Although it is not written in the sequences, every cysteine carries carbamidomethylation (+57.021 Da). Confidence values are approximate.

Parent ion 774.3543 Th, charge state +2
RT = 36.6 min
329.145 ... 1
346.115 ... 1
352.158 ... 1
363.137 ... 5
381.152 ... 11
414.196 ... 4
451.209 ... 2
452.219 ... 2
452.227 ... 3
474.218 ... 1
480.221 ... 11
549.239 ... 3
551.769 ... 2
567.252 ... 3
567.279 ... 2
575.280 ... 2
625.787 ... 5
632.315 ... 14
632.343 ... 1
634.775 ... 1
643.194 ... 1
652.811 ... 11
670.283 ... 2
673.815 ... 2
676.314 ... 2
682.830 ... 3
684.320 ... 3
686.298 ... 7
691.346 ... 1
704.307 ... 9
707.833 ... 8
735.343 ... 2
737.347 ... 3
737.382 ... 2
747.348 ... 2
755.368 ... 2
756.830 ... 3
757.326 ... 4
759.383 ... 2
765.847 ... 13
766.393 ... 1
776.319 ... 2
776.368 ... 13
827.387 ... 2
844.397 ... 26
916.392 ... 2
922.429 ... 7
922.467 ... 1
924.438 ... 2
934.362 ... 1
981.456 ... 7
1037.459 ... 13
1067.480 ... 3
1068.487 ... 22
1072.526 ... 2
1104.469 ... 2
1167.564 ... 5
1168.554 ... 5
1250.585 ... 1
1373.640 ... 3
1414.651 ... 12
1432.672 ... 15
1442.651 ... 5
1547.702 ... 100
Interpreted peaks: 632.315 -> y4, 747.348 -> y5, 844.397 -> y6, 981.456 -> y7, 1068.487 -> y8, 1167.564 -> y9, 652.811 -> y10++, 1432.672 -> y11, 381.152 -> b3, 480.221 -> b4, 567.252 -> b5, 704.307 -> b6, 916.392 -> b8, 414.196 -> y6-NH3++, 575.280 -> y9-H2O++, 1414.651 -> y11-H2O, 707.833 -> y11-H2O++, 363.137 -> b3-H2O, 549.239 -> b5-H2O, 686.298 -> b6-H2O, 452.227 -> a4, 676.314 -> a6, 765.847 -> parent-NH3++, 1547.702 -> parent, 670.283 -> int(PDFYF)
Hits:
1) DQHVSHPDFYFR (99%)
Share of listed intensity explained: 73%; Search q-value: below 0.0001; Precursor neutral mass: 1546.694 Da; Residues the ladder does not order: F9-R12

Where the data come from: Proteins were cut into peptides with trypsin. Note that the instrument was timsTOF Pro.